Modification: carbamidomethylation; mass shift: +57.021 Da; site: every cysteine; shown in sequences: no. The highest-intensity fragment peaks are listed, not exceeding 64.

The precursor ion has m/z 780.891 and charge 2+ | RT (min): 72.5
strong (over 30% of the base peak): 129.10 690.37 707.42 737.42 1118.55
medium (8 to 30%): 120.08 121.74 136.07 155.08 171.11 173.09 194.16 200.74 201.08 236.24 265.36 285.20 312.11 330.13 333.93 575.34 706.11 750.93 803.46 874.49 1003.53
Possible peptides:
- EAEIDEALDISSIR [99%]
Modifications: none
Theoretical neutral mass: 1559.7679 Da
Matched intensity: 36%
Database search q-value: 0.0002
Labelled peaks: 173.09 is a2, 201.08 is b2, 330.13 is b3, 575.34 is y5, 690.37 is y6, 803.46 is y7, 874.49 is y8, 1003.53 is y9, 1118.55 is y10

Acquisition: Origin (species): Arabidopsis thaliana. Peptides were produced with trypsin as the protease. Acquired on Orbitrap Exploris 480 with HCD.